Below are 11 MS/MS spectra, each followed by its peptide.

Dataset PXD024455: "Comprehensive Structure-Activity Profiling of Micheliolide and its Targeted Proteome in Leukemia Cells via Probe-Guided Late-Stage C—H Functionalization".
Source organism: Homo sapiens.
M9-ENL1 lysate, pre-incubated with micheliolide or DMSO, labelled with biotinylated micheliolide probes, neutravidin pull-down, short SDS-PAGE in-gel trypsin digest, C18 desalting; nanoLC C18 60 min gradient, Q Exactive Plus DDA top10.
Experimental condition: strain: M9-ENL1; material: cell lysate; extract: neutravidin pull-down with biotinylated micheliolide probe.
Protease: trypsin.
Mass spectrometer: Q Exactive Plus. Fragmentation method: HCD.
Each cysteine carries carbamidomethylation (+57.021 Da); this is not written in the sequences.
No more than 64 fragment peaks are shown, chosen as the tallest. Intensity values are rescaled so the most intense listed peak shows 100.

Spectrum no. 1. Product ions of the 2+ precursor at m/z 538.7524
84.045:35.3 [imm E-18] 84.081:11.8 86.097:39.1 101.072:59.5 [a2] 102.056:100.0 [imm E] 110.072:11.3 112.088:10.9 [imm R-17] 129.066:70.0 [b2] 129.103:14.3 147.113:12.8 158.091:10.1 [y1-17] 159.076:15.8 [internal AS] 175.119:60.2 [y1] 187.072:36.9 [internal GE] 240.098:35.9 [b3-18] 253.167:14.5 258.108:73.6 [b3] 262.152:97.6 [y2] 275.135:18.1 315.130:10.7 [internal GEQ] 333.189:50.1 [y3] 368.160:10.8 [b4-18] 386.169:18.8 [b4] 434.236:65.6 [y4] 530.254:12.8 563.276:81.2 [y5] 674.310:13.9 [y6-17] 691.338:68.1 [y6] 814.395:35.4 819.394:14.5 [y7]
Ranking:
1. AGEQQETASR 99%
Modifications: none | Mass error: +0.8 ppm | Protein: Nuclear mitotic apparatus protein 1 (NUMA1, Q14980) | Residues: 926-935 | Order not shown by the fragments: A1-G2

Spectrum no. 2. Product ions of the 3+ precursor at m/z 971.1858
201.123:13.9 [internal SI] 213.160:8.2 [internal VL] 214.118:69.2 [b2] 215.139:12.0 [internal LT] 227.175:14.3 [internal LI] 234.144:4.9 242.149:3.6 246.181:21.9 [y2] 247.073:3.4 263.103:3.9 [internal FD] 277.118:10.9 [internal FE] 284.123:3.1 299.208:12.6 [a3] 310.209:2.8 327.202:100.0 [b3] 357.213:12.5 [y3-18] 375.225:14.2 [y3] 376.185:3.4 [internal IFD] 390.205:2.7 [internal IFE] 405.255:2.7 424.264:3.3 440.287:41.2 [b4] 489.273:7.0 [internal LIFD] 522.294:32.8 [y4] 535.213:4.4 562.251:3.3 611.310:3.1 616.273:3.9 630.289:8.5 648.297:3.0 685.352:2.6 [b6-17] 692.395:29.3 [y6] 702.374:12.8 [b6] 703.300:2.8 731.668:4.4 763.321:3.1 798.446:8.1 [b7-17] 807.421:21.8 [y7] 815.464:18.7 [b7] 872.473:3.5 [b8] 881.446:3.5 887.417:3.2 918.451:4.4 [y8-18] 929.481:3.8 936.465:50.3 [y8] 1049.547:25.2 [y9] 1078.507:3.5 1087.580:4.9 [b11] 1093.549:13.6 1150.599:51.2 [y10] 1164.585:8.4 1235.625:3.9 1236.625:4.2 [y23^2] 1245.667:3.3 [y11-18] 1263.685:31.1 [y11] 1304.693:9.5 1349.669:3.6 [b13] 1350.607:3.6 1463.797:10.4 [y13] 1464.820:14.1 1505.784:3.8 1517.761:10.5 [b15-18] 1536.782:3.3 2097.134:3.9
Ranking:
1. NVLIFDLGGGTFDVSILTIEDGIFEVK 99%
Modifications: none | Mass error: +3.1 ppm | Order not shown by the fragments: N1-V2, F5-D6, G9-T11, F12-D13, S15-I16, G22-I23, V26-K27

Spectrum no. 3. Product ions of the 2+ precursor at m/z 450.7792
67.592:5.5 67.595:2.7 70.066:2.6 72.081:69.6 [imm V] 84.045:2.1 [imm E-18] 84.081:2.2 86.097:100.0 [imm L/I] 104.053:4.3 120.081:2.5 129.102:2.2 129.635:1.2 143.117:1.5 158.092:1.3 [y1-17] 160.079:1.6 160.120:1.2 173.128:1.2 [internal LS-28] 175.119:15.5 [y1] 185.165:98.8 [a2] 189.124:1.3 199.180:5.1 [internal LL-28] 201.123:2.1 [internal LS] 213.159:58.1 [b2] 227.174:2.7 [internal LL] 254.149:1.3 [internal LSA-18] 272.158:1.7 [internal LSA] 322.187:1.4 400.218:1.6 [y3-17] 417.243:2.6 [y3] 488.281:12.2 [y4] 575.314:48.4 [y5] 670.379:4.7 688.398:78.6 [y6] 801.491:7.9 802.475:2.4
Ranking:
1. VLLSALER 99%
Modifications: none | Mass error: -0.2 ppm | Protein: C-1-tetrahydrofolate synthase, cytoplasmic (MTHFD1, P11586) | Residues: 355-362 | Order not shown by the fragments: V1-L2, L6-E7

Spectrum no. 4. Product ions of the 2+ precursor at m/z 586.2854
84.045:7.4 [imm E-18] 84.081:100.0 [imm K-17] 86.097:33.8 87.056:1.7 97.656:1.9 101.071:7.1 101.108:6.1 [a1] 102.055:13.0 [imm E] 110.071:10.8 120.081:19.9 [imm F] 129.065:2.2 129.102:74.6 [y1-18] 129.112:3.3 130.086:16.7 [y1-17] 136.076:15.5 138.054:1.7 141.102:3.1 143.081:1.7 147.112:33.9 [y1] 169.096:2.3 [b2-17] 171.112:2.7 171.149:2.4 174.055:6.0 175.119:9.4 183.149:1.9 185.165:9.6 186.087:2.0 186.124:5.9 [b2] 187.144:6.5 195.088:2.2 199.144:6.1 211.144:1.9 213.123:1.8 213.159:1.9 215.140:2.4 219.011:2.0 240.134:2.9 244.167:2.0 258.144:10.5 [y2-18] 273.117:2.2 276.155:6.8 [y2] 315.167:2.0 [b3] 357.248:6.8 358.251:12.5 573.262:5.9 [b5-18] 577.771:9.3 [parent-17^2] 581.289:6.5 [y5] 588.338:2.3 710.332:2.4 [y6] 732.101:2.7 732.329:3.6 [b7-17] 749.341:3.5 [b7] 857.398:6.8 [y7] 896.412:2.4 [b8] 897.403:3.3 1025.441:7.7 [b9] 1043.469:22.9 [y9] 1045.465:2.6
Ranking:
1. KGEFETGFEK 99%
Modifications: none | Mass error: +0.5 ppm | Order not shown by the fragments: T6-G7

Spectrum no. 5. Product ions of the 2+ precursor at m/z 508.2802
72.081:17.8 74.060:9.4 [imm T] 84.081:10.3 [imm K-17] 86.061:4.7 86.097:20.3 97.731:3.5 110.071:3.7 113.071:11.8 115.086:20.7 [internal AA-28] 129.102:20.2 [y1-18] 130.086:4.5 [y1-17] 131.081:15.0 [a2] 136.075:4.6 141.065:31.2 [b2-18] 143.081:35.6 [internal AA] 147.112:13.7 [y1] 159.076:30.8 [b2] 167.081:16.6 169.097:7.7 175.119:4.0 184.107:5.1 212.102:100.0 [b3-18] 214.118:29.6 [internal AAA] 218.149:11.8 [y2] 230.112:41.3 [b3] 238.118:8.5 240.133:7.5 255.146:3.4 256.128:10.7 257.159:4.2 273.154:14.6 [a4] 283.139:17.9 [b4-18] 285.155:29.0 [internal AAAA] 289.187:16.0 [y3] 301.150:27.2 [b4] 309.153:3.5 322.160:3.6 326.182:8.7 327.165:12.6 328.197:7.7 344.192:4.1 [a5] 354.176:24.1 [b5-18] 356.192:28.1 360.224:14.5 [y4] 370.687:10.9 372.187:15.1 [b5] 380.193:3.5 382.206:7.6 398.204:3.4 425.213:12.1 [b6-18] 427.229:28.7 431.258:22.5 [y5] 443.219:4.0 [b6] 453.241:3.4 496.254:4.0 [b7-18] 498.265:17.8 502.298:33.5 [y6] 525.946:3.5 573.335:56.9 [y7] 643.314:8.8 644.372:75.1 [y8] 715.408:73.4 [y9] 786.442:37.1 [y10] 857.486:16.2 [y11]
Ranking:
1. GTAAAAAAAAAAK 99%
Modifications: none | Mass error: +0.0 ppm | Protein: Large ribosomal subunit protein eL14 (RPL14, P50914) | Residues: 148-160 | Order not shown by the fragments: G1-T2

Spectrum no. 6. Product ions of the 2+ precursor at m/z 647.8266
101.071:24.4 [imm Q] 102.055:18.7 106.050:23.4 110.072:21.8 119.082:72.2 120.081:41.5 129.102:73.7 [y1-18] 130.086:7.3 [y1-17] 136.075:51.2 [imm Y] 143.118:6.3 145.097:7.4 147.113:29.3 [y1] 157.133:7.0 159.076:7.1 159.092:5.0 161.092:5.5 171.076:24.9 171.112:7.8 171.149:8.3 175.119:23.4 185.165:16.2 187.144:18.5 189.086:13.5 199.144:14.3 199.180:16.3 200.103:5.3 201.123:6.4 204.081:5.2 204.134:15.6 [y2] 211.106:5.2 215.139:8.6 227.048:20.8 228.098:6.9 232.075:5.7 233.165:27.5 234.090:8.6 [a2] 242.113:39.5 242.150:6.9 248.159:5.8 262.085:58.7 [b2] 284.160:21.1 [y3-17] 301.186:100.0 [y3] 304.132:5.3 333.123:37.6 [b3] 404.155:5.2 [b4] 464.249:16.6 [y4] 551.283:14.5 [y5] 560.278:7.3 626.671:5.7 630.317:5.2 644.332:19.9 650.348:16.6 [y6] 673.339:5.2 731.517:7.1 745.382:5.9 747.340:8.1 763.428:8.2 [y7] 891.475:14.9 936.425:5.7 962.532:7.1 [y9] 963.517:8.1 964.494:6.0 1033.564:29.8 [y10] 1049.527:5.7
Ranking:
1. TCAAQLVSYPGK 99%
Modifications: only the fixed ones | Mass error: -0.1 ppm | Protein: Nuclear cap-binding protein subunit 1 (NCBP1, Q09161) | Residues: 331-342 | Order not shown by the fragments: T1-C2

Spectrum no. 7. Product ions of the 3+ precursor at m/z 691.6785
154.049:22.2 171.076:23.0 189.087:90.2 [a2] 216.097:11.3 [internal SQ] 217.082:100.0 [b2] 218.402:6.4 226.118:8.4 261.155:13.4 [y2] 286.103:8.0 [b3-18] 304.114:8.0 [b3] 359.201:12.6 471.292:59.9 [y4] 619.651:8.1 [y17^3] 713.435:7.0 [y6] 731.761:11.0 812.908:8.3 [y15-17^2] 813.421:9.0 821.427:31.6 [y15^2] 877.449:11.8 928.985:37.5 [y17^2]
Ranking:
1. SESQGNATKNDDLNKPINK 90%
Modifications: none | Mass error: +0.1 ppm | Protein: Sister chromatid cohesion protein PDS5 homolog A (PDS5A, Q29RF7) | Residues: 1276-1294 | Order not shown by the fragments: S1-E2, G5-L13, N14-K15, P16-I17, N18-K19

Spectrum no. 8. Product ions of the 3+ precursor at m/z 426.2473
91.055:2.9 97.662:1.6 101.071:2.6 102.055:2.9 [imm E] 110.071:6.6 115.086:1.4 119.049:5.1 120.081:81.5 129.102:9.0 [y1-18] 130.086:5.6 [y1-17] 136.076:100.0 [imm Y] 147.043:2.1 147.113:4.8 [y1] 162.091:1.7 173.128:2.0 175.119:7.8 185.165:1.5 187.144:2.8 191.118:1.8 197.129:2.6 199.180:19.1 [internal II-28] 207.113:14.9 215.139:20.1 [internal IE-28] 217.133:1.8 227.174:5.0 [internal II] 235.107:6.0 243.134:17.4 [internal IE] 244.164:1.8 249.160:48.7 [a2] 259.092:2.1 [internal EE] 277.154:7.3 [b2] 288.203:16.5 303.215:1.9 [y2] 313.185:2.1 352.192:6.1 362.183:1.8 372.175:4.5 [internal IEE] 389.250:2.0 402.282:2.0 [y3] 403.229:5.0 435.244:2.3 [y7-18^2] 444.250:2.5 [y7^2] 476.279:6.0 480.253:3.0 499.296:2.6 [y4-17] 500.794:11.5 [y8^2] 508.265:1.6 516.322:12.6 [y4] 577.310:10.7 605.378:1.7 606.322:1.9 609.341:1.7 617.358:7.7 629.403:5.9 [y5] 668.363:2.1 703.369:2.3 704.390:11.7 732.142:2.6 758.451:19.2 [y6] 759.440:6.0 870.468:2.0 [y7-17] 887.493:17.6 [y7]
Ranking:
1. YIIEELNVRK 99%
Modifications: none | Mass error: +1.1 ppm | Protein: Isoleucine--tRNA ligase, cytoplasmic (IARS1, P41252) | Residues: 869-878 | Order not shown by the fragments: Y1-I2

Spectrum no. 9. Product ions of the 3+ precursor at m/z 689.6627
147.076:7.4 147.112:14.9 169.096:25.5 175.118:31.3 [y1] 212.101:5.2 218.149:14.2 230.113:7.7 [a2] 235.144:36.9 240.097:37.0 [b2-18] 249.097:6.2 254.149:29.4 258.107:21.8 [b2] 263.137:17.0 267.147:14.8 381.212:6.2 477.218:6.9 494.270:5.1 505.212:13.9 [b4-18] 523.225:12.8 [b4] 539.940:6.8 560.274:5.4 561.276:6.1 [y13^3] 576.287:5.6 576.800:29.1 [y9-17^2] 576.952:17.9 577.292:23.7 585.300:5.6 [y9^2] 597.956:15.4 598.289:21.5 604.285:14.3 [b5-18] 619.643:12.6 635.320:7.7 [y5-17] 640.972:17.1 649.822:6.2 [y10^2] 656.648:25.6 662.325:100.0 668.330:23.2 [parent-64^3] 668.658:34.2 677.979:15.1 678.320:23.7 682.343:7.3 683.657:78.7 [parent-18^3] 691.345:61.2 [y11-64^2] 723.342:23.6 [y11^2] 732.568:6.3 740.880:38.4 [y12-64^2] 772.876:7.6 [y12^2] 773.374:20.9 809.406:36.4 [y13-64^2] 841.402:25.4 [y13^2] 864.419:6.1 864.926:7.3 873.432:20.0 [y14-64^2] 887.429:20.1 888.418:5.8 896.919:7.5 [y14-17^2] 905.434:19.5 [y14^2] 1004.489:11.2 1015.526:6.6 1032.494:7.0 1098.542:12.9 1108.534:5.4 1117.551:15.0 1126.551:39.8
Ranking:
1. EQQHVM(+15.99)EELFQSSFRR 90%
Modifications: oxidation on M6 | Mass error: +1.1 ppm | Protein: DNA-dependent protein kinase catalytic subunit (PRKDC, P78527) | Residues: 1769-1784 | Order not shown by the fragments: E1-Q2, E8-R15

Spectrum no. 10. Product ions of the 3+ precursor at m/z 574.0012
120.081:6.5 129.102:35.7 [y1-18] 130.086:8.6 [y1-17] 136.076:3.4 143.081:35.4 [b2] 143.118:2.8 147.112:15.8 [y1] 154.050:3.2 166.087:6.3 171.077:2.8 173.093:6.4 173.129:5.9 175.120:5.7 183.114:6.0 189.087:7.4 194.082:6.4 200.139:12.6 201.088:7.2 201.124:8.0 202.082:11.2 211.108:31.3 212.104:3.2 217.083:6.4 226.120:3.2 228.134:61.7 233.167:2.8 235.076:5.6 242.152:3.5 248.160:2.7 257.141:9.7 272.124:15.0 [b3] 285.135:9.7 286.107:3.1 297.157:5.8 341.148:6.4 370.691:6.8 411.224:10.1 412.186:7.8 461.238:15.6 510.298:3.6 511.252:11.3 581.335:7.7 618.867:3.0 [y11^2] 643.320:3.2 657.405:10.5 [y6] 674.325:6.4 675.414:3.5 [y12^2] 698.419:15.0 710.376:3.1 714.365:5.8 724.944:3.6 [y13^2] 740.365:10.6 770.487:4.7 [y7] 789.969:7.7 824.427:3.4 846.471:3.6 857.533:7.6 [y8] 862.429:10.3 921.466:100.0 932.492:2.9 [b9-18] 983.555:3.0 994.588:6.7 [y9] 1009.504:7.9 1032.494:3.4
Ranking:
1. AAEVLNKHSLSGRPLK 99%
Modifications: none | Mass error: +1.5 ppm | Protein: Heterogeneous nuclear ribonucleoprotein M (HNRNPM, P52272) | Residues: 128-143 | Order not shown by the fragments: N6-K7, S11-L15

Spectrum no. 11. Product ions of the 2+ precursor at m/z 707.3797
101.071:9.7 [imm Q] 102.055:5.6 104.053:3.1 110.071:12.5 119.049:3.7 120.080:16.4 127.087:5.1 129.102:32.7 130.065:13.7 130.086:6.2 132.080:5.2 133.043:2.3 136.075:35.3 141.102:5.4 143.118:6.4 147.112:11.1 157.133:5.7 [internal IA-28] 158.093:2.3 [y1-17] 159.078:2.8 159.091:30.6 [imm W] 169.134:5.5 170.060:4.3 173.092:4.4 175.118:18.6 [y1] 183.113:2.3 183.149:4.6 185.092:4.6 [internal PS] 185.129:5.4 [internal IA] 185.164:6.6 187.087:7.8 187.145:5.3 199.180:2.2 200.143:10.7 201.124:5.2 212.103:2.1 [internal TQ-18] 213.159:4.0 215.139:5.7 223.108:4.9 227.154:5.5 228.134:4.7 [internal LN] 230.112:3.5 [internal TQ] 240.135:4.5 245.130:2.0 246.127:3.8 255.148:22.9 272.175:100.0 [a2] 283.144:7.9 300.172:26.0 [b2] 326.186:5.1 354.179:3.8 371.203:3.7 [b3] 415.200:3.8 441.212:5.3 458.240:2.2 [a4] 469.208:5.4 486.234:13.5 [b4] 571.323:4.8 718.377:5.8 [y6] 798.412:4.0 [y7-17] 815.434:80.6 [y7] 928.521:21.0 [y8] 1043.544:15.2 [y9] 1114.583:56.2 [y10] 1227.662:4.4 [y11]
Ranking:
1. WIADLPSTQLNR 99%
Modifications: none | Mass error: +2.6 ppm | Protein: Dedicator of cytokinesis protein 8 (DOCK8, Q8NF50) | Residues: 1315-1326 | Order not shown by the fragments: S7-N11